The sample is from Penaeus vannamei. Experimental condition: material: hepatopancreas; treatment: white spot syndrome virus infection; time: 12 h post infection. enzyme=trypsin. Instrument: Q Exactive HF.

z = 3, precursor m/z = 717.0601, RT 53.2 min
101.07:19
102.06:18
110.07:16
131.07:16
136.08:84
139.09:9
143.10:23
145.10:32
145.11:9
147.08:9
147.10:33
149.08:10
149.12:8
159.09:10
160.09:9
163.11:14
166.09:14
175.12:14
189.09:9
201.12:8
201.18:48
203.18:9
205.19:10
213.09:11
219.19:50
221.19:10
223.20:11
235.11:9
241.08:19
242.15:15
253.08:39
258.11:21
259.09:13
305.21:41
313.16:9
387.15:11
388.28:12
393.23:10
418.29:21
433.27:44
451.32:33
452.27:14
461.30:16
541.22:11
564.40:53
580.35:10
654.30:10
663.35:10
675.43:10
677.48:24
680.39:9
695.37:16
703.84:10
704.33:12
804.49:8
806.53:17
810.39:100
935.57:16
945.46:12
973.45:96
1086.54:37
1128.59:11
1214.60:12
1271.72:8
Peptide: [+304.2054]-QFDDYLQEELK[+304.2054]I
Confidence in the match: 99%
PTMs: an iTRAQ 8-plex tag on the N-terminus and an iTRAQ 8-plex tag on K11
Calculated monoisotopic mass: 2148.1564 Da
Share of listed intensity explained: 43%
Backbone bonds with an ion: 9 of 11
Source protein: Septin (C7M84_023431, A0A3R7QM24)
Species: Penaeus vannamei
Specificity: one end was not made by the enzyme
Order not fixed by the main ion series: F2-D3, K11-I12
Peaks accounted for: imm(Q) (101.07), imm(E) (102.06), imm(Y) (136.08), internal-QEE (387.15), b1 (433.27), y2 (564.40), internal-ELK[+304.2054] (675.43), y3 (677.48), b3 (695.37), y4 (806.53), b4 (810.39), y5 (935.57), a5 (945.46), b5 (973.45), b6 (1086.54), b7 (1214.60)